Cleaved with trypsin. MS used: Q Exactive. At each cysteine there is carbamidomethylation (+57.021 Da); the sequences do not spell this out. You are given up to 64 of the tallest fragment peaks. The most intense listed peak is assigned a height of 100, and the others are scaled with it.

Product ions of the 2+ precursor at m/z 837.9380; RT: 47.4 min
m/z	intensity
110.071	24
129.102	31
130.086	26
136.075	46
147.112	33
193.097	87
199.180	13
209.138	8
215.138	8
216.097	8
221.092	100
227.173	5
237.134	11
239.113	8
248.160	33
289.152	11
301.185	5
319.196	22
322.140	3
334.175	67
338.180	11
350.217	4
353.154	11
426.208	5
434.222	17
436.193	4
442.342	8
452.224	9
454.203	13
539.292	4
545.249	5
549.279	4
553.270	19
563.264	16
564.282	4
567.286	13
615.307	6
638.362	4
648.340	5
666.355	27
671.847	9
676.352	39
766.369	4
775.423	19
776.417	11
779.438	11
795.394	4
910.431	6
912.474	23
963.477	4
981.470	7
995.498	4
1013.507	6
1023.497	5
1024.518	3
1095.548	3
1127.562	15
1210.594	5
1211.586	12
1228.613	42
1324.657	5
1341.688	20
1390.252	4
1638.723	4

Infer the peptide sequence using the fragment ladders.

The precursor m/z of 837.9380 at charge 2+ translates to a neutral mass of 1673.861 Da.

y ladder, starting at 19.018 for water plus a proton, read from the C-terminus:
y1 147.112: +128.094 = K
y2 248.160: +101.048 = T
y3 319.196: +71.036 = A
y4 434.222: +115.026 = D
y5 563.264: +129.042 = E
y6 676.352: +113.088 = L/I
y7 775.423: +99.071 = V
y8 912.474: +137.051 = H
y10 1127.562: +215.088 = a gap that fits N + T, or Q + S (order open)
y11 1228.613: +101.051 = T
y12 1341.688: +113.075 = L/I
What remains between the final y ion and the whole peptide (MH+)? 333.18 = a gap of unknown composition

Starting from a proton (1.007), the b series reads from the N-terminus:
b2 221.092: +220.085 = a gap that fits G + Y (order open)
b3 334.175: +113.083 = L/I

That gives (220.085 Da)LLT(215.088 Da)HVLEDATK; these steps do not settle the rest. Read L as L or I.

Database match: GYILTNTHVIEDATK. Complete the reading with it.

- GY: calculated 220.085, observed 220.085
- NT: calculated 215.091, observed 215.088
The whole peptide comes to 1673.862 Da, against 1673.861 measured.

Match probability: 0.99
Fragment ions: immonium H at 110.071, y1-18 at 129.102, y1-17 at 130.086, immonium Y at 136.075, y1 at 147.112, a2 at 193.097, int. IL-28 at 199.180, int. HV-28 at 209.138, int. LT at 215.138, int. TN at 216.097, b2 at 221.092, int. IL at 227.173, int. HV at 237.134, int. TH at 239.113, y2 at 248.160, y3-18 at 301.185, y3 at 319.196, b3 at 334.175, int. THV at 338.180, int. HVI at 350.217, int. NTH at 353.154, y4 at 434.222, int. NTHV at 452.224, int. TNTH at 454.203, y5-18 at 545.249, y5 at 563.264, y10(2+) at 564.282, y6 at 676.352, y7 at 775.423, y8 at 912.474, y9-18 at 995.498, y10 at 1127.562, y11-18 at 1210.594, y11-17 at 1211.586, y11 at 1228.613, y12-17 at 1324.657, y12 at 1341.688